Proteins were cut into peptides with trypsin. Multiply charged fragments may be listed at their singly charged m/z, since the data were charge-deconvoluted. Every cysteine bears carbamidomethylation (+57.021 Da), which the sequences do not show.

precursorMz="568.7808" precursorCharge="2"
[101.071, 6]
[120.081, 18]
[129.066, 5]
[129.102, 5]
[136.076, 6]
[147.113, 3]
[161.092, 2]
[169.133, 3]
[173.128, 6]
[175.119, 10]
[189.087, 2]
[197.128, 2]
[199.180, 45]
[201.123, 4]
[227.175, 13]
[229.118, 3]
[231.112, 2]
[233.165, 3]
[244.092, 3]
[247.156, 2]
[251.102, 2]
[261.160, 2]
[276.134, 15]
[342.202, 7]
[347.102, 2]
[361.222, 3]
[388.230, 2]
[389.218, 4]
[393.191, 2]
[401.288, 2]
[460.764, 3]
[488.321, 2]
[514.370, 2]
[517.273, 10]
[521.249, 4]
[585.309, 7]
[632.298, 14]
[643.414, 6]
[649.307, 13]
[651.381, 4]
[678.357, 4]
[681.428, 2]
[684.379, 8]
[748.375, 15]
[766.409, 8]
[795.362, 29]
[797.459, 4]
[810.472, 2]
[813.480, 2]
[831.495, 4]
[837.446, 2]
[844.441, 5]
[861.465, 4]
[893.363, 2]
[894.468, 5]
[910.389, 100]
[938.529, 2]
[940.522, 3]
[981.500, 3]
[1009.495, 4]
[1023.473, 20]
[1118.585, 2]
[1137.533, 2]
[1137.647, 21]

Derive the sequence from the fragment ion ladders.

The precursor appears at m/z 568.7808 with charge 2+; its neutral mass is 1135.547 Da.

Starting from water plus a proton (19.018), the y series reads from the C-terminus:
y1 175.119: +156.101 = R
y3 388.230: +213.111 = a gap consistent with G + R, or N + V
y4 517.273: +129.043 = E
y5 632.298: +115.025 = D
y6 795.362: +163.064 = Y
y7 910.389: +115.027 = D
y8 1023.473: +113.084 = L/I
Gap from the last y ion to MH+: 113.08 = L/I

Beginning at a proton (1.007), read the b ions from the N-terminus:
b2 227.175: +226.168 = perhaps L/I + L/I
b3 342.202: +115.027 = D

That gives LLDYDE<213.111>R; these steps do not settle the rest. Any L could be I.

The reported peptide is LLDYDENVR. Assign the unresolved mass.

NV accounts for the 213.111 gap (calc. 213.111).
Total: 1135.551 Da calculated, 1135.547 Da from the precursor.

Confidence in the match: 99%
Assigned peaks:
imm(Y): 136.076
y1: 175.119
a2: 199.180
internal LD-CO: 201.123
b2: 227.175
internal LD: 229.118
internal EN: 244.092
b3: 342.202
y3: 388.230
y4: 517.273
y5: 632.298
y6: 795.362
y7-NH3: 893.363
y7: 910.389
y8: 1023.473